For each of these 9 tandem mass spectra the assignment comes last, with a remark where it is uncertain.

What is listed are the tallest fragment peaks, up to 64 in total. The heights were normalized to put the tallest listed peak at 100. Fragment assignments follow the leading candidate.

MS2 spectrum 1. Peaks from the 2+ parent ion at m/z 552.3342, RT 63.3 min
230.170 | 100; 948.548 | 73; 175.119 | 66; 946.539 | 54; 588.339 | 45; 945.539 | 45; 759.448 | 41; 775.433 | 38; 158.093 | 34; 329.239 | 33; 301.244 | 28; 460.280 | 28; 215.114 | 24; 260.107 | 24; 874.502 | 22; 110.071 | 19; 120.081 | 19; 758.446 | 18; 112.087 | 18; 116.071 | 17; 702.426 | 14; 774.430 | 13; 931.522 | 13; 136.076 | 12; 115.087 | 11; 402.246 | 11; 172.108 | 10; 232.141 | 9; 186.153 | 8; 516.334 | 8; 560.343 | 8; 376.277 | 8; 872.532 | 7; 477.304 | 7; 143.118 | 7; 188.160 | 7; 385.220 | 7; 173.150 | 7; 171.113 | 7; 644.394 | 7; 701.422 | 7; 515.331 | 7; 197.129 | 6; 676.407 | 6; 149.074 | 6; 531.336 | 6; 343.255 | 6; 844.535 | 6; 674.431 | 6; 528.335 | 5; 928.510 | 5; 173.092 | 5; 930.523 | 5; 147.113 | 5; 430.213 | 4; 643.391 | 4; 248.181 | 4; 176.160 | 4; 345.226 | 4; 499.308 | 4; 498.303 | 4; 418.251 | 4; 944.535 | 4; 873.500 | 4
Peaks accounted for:
- y1, 175.119
- y2, 232.141
- y3, 345.226
- y4, 402.246
- y5, 515.331
- y6, 643.391
- y7, 774.430
- b1, 329.239
- b2, 460.280
- b3, 588.339
- b4, 701.422
- b5, 758.446
- y1-NH3, 158.093
- y2-NH3, 215.114
- y4-NH3, 385.220
- y5-NH3, 498.303
- a1, 301.244
- a3, 560.343
- internal MQIG, 430.213
- immonium R-NH3, 112.087
- whole tag, 230.170
- y5 isotope, 516.334
- y6 isotope, 644.394
- b4 isotope, 702.426
- b5 isotope, 759.448
- y7 isotope, 775.433
Ranking:
* [+229.1629]-VMQIGLGR with an M+1 precursor - high
Chemical formula: C45[13C]4H88N13[15N]O12S | Calculated mass: 1101.6531 Da | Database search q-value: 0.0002 | Protein's organism: Drosophila melanogaster

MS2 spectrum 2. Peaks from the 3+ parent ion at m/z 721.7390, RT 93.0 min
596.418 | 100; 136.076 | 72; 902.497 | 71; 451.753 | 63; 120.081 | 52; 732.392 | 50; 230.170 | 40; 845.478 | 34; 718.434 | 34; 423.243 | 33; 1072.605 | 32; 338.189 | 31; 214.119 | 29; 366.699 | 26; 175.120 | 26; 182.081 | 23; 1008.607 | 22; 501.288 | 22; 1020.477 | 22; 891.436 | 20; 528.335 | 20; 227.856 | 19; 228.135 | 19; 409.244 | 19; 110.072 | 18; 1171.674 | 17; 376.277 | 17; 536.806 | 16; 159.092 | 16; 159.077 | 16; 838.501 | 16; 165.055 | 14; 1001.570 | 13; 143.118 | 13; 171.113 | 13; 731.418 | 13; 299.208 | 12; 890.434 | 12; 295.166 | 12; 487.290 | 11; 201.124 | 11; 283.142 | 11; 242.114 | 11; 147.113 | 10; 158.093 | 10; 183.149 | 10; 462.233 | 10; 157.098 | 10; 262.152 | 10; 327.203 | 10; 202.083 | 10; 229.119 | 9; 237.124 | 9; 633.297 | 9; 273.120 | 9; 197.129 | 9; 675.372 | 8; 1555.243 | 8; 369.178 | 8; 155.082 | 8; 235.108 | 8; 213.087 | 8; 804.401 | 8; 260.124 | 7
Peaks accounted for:
- y1, 182.081
- y2, 295.166
- b3, 528.335
- b4, 675.372
- b5, 732.392
- b6, 845.478
- b7, 902.497
- b8, 1001.570
- b9, 1072.605
- b10, 1171.674
- b7-CH4SO, 838.501
- b9-CH4SO, 1008.607
- internal GGV, 214.119
- internal GLG, 228.135
- internal NSA, 273.120
- internal GLGV, 327.203
- immonium Y, 136.076
- whole tag, 230.170
Ranking:
* [+229.1629]-IGQM[+15.9949]GLGVAVLGGVVNSALY - high
Chemical formula: C94[13C]4H164N23[15N]O28S | Calculated mass: 2162.1972 Da | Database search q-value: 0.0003 | Protein's organism: Drosophila melanogaster | Peptide ends: one end was not made by the enzyme

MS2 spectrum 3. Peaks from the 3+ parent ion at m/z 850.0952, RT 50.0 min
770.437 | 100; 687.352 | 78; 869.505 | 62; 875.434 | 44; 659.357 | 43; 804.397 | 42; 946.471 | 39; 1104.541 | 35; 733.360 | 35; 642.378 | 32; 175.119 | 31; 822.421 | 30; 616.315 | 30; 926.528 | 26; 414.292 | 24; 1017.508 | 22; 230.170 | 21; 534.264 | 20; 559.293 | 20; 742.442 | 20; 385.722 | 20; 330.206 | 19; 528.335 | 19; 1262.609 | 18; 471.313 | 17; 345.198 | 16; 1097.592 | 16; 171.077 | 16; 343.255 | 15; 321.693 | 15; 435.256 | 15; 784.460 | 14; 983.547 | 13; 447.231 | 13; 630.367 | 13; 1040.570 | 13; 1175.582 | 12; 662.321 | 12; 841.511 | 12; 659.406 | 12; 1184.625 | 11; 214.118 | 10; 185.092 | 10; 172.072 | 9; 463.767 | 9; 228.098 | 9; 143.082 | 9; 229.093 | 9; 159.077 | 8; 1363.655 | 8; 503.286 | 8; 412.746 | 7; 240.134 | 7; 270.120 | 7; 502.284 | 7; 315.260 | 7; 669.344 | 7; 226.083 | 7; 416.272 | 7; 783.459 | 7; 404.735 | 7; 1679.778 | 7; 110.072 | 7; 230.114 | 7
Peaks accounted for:
- y1, 175.119
- y4, 447.231
- y5, 534.264
- y6, 662.321
- y7, 733.360
- y8, 804.397
- y9, 875.434
- y10, 946.471
- y11, 1017.508
- y12, 1104.541
- y13, 1175.582
- y14, 1262.609
- y15, 1363.655
- b1, 343.255
- b2, 414.292
- b3, 471.313
- b4, 528.335
- b5, 642.378
- b6, 770.437
- b7, 869.505
- b8, 926.528
- b9, 983.547
- b10, 1040.570
- b11, 1097.592
- b12, 1184.625
- a1, 315.260
- a6, 742.442
- a7, 841.511
- internal AA, 143.082
- internal SA, 159.077
- internal GN, 172.072
- internal VGG, 214.118
- internal GGN, 229.093
- internal ASA, 230.114
- whole tag, 230.170
Ranking:
* [+229.1629]-LAGGNQVGGGGSTSASAAAAAQSSANR with an M+1 precursor - high
Chemical formula: C98[13C]4H172N35[15N]O40 | Calculated mass: 2546.2636 Da | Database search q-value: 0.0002 | Protein's organism: Drosophila melanogaster

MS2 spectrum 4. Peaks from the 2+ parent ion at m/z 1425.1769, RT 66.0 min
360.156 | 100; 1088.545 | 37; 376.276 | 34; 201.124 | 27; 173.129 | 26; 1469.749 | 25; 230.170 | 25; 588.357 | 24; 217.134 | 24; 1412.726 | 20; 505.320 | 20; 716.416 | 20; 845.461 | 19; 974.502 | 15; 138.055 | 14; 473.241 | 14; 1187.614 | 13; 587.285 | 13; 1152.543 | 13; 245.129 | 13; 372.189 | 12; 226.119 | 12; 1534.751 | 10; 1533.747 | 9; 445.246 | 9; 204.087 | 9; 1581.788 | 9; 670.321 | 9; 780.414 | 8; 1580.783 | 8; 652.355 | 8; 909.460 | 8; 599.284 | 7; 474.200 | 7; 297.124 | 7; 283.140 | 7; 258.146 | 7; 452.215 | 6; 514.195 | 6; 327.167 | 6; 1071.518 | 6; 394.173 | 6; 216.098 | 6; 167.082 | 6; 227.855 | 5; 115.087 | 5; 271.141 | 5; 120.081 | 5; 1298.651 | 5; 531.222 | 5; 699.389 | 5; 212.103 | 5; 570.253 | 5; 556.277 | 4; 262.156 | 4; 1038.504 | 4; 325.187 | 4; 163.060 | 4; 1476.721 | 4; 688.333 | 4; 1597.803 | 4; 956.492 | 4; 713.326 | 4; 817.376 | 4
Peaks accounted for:
- y1, 376.276
- y2, 505.320
- y3, 652.355
- y4, 780.414
- y5, 909.460
- y6, 1038.504
- y7, 1152.543
- y10, 1476.721
- y11, 1533.747
- b2, 201.124
- b3, 258.146
- b4, 372.189
- y3-CH4SO, 588.357
- y4-CH4SO, 716.416
- y5-CH4SO, 845.461
- y6-CH4SO, 974.502
- y7-CH4SO, 1088.545
- y8-CH4SO, 1187.614
- y10-CH4SO, 1412.726
- y11-CH4SO, 1469.749
- y12-CH4SO, 1597.803
- b5-NH3, 452.215
- b6-NH3, 599.284
- b7-H2O, 713.326
- a2, 173.129
- internal VGN, 271.141
- internal QGP, 283.140
- internal PQV, 325.187
- internal PFD, 360.156
- internal PFDL, 473.241
- internal NPFD, 474.200
- internal PFDLN, 587.285
- internal PFDLNT, 688.333
- immonium F, 120.081
- whole tag, 230.170
- y11 isotope, 1534.751
Ranking:
* TVGNPFDLNTEQGPQVNEEQM[+15.9949]EK[+229.1629] - high
Chemical formula: C117[13C]4H190N31[15N]O45S | Calculated mass: 2848.3388 Da | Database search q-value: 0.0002

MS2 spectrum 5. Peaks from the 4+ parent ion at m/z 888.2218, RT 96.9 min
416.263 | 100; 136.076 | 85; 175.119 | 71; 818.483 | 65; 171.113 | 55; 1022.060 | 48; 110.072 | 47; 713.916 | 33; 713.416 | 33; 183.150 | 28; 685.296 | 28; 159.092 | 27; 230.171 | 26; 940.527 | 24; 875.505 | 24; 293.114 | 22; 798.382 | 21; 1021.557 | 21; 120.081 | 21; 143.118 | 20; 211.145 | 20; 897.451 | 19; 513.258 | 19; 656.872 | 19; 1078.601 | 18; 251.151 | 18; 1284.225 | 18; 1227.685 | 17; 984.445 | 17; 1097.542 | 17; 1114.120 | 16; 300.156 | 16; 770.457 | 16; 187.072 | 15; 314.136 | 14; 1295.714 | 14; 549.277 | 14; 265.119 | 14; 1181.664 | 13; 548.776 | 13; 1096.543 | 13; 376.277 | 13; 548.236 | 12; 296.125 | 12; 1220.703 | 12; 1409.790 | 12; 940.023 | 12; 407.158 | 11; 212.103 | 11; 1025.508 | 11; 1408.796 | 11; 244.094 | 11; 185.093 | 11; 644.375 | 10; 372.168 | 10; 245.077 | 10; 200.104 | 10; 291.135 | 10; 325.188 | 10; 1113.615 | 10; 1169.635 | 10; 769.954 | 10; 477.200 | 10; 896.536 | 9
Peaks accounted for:
- y1, 175.119
- y4, 416.263
- y6, 644.375
- y12^2+, 656.872
- y13^2+, 713.416
- y14^2+, 769.954
- y15^2+, 818.483
- y16^2+, 875.505
- y17^2+, 940.023
- y18^2+, 1021.557
- y20^2+, 1113.615
- b2, 171.113
- b3, 300.156
- b9, 984.445
- y8-NH3, 896.536
- y11-NH3, 1181.664
- y12-NH3, 1295.714
- y13-NH3, 1408.796
- a2, 143.118
- internal PL-CO, 183.150
- internal PS, 185.093
- internal GE, 187.072
- internal QA, 200.104
- internal PL, 211.145
- internal NP, 212.103
- internal EN, 244.094
- internal HL, 251.151
- internal EY-CO, 265.119
- internal EY, 293.114
- internal EPS-H2O, 296.125
- internal EPS, 314.136
- internal NPL, 325.188
- internal YAH, 372.168
- internal YEN, 407.158
- internal PSEY, 477.200
- internal PSEYA, 548.236
- internal PSEYAH, 685.296
- immonium H, 110.072
- immonium Y, 136.076
- y13^2+ isotope, 713.916
- y14^2+ isotope, 770.457
- y17^2+ isotope, 940.527
- y18^2+ isotope, 1022.060
- y20^2+ isotope, 1114.120
- y13-NH3 isotope, 1409.790
Ranking:
* LGEPSEYAHLVQAIYENPLLNGEVIRIDGALR - fairly high
Chemical formula: C159H253N43O49 | Calculated mass: 3548.8627 Da | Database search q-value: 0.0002 | Protein's organism: Drosophila melanogaster

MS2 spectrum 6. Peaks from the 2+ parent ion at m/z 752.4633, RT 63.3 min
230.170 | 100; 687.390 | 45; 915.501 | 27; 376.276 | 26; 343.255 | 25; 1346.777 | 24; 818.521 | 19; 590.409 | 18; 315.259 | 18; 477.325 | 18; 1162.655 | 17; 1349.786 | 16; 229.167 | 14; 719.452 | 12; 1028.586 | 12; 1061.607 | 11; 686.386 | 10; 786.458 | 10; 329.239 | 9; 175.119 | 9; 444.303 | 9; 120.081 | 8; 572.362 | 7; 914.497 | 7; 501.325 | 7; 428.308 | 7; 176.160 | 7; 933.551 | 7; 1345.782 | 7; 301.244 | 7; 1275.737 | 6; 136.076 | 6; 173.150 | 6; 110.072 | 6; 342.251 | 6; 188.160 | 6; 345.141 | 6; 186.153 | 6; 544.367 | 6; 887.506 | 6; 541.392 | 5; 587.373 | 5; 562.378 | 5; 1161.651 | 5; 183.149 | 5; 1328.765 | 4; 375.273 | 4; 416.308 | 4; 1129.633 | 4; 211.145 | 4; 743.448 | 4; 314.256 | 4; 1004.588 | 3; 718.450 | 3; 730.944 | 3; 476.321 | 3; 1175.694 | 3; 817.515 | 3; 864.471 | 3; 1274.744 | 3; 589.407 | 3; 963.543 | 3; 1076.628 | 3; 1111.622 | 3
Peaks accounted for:
- y1, 376.276
- y3, 562.378
- b1, 329.239
- b2, 428.308
- b3, 541.392
- b8, 1028.586
- y3-H2O, 544.367
- a1, 301.244
- prec-NH3^2+, 743.448
- whole tag, 230.170
Ranking:
* [+229.1629]-VVLVEGDSVK[+229.1629] with an M+1 precursor - medium

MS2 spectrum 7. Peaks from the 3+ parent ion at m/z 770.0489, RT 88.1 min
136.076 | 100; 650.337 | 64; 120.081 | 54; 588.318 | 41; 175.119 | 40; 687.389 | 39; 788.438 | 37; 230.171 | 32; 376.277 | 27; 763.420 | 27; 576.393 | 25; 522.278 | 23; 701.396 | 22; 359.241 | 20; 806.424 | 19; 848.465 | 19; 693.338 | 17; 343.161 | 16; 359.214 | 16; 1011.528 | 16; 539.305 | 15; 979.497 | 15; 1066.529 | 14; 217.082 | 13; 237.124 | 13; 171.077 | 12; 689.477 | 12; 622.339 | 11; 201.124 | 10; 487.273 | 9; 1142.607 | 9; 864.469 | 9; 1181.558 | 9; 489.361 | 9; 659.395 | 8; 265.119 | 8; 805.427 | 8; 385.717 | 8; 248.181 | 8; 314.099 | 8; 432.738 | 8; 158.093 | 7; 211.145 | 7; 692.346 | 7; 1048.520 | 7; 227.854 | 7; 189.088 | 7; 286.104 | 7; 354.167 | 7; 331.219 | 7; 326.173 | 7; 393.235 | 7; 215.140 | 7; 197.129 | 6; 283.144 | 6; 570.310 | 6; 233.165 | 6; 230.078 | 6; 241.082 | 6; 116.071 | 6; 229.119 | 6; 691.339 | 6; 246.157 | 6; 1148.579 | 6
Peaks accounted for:
- y1, 175.119
- y2, 246.157
- y3, 359.241
- y6, 701.396
- y7, 848.465
- y8, 1011.528
- b1, 359.214
- b2, 522.278
- b3, 650.337
- b4, 763.420
- b5, 864.469
- b6, 979.497
- b7, 1066.529
- y1-NH3, 158.093
- b7-H2O, 1048.520
- a1, 331.219
- a3, 622.339
- internal ST-H2O, 171.077
- internal ST, 189.088
- internal LT-H2O, 197.129
- internal DI-CO, 201.124
- internal LT, 215.140
- internal TD, 217.082
- internal DI, 229.119
- internal ND, 230.078
- internal LND, 343.161
- immonium F, 120.081
- immonium Y, 136.076
- whole tag, 230.171
Ranking:
* [+229.1629]-EYQLTDSTEYFLNDIAR with an M+1 precursor - high
Chemical formula: C100[13C]4H156N23[15N]O35 | Calculated mass: 2306.1269 Da | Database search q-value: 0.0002 | Protein's organism: Drosophila melanogaster

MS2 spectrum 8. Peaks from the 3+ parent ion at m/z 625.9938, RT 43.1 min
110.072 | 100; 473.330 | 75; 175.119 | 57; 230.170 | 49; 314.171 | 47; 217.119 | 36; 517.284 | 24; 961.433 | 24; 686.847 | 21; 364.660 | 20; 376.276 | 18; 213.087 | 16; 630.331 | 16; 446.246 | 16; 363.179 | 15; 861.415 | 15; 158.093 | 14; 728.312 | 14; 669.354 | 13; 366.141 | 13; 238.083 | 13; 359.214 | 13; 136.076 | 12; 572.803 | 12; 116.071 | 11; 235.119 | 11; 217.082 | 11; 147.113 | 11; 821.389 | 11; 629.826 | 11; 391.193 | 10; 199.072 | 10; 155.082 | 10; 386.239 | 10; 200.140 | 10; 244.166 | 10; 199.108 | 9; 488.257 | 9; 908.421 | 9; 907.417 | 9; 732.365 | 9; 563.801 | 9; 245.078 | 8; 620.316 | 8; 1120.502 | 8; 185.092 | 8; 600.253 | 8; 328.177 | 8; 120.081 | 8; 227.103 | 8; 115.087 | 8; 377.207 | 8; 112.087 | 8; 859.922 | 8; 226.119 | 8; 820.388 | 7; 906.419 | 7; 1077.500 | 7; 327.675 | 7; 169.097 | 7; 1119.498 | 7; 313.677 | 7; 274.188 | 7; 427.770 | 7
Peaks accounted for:
- y1, 175.119
- y3, 391.193
- y6, 732.365
- y7, 861.415
- b1, 359.214
- y1-NH3, 158.093
- b4-NH3, 669.354
- b9-H2O^2+, 620.316
- immonium R-NH3, 112.087
- whole tag, 230.170
Ranking:
* [+229.1629]-ERGNLSQENNISER with an M+1 precursor - very low
* [+229.1629]-ERGN[+0.9840]LSQENNISER - very low
A deamidated peptide is hard to tell from a heavier isotope of the unmodified one.

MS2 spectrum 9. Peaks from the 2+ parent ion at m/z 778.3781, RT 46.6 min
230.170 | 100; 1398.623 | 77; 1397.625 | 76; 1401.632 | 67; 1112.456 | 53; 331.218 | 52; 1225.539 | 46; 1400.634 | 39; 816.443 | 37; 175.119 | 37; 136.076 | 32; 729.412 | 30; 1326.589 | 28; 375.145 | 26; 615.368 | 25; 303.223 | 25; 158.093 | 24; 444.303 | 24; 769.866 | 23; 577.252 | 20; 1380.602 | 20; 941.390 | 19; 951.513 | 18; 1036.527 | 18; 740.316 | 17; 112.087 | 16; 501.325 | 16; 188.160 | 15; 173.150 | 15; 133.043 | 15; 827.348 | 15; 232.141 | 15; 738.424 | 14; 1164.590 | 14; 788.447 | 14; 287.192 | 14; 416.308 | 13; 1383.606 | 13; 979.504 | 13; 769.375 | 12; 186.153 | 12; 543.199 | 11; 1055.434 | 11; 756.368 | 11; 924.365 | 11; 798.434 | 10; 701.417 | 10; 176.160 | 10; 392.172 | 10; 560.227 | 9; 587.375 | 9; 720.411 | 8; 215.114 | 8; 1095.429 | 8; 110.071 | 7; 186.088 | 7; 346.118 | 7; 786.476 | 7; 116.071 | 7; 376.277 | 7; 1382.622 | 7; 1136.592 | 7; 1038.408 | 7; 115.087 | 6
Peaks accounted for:
- y1, 175.119
- y2, 232.141
- y3, 392.172
- y5, 577.252
- y6, 740.316
- y7, 827.348
- y8, 941.390
- y9, 1055.434
- y10, 1112.456
- y11, 1225.539
- b1, 331.218
- b2, 444.303
- b3, 501.325
- b4, 615.368
- b5, 729.412
- b6, 816.443
- b7, 979.504
- b8, 1036.527
- b9, 1164.590
- y1-NH3, 158.093
- y2-NH3, 215.114
- y3-NH3, 375.145
- y5-NH3, 560.227
- y8-NH3, 924.365
- y9-NH3, 1038.408
- y10-NH3, 1095.429
- b6-H2O, 798.434
- a1, 303.223
- a2, 416.308
- a4, 587.375
- a5, 701.417
- a6, 788.447
- a7, 951.513
- a9, 1136.592
- prec-H2O^2+, 769.375
- prec-NH3^2+, 769.866
- internal GQ, 186.088
- internal GQC[+57.0215], 346.118
- immonium R-NH3, 112.087
- immonium C(cam), 133.043
- immonium Y, 136.076
- whole tag, 230.170
Ranking:
* [+229.1629]-TLGNNSYGQC[+57.0215]GR - high
Chemical formula: C60[13C]4H103N20[15N]O22S | Calculated mass: 1554.7412 Da | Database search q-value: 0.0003 | Peptide ends: one end was not made by the enzyme

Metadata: The sample comes from Drosophila melanogaster. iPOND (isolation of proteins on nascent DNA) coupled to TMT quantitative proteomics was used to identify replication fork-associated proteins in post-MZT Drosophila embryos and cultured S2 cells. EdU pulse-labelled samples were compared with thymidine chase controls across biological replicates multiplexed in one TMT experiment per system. EdU pulse (about 10 min) or thymidine chase (30 min), formaldehyde fixation, click biotinylation, streptavidin capture; trypsin digestion, TMT10plex labelling, MudPIT LC-MS/MS on Exploris 480 (embryos) or Q Exactive HF (S2 cells), Proteome Discoverer search results. Sample details: extract: iPOND streptavidin pull-down of EdU-labelled nascent chromatin; multiplexed conditions: EdU pulse and thymidine chase replicates. Digestion enzyme: trypsin. Fragmentation was done with HCD.